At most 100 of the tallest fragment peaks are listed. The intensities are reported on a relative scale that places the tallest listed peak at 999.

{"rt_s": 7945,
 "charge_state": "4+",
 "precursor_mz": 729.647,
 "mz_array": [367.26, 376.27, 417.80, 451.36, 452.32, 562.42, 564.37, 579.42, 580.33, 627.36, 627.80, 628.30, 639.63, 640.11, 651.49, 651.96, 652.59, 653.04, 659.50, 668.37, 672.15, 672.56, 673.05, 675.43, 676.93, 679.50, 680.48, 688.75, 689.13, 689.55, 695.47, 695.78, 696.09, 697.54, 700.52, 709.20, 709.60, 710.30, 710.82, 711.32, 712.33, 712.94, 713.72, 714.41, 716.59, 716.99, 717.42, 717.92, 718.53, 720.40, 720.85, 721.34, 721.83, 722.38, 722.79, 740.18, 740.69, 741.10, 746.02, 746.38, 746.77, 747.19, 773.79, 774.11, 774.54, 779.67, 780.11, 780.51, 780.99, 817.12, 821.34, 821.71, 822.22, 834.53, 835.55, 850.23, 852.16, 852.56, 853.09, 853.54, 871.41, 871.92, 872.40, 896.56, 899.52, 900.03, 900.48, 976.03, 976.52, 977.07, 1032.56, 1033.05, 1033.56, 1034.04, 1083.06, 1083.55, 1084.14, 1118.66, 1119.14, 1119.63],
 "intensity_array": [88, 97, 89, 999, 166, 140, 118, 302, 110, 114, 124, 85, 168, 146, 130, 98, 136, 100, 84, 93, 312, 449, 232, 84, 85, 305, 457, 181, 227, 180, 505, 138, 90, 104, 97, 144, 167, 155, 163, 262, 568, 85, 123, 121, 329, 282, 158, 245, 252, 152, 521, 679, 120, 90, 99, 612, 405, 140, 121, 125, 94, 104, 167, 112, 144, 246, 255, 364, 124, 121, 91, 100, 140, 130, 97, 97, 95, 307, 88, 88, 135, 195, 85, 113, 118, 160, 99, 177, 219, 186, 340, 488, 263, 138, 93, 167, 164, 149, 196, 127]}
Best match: VIHDNFGIVEGLM[+15.9949]TTVHAITATQK[+304.2054] 0.95
Elemental formula: C122[13C]7H211N34[15N]O39S
Monoisotopic mass: 2914.5529 Da
Explained intensity: 21%
Cleavages seen: 7 of 23
Neutral mass: 2914.559 Da
Peaks accounted for: 451.36 [y1], 721.34 [b13++], 680.48 [y3], 1032.56 [b19++], 852.56 [y5], 579.42 [y2], 976.03 [b18++], 452.32 [y1 13C], 1118.66 [b21++], 834.53 [y5-H2O], 896.56 [b8 or y14++], 580.33 [y2 13C], 1083.06 [b20++]

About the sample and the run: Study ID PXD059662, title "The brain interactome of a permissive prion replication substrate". The sample under study is from Mus musculus. Conditions of this sample: material: brain; treatment: in vivo formaldehyde crosslinking (transcardiac perfusion); extract: anti-PrP immunoprecipitation eluate (HuM-D18 Fab), tryptic peptides. Enzyme: trypsin. Instrument: Orbitrap Fusion (fragmentation by CID). Fragment m/z values are accurate only to about 0.5.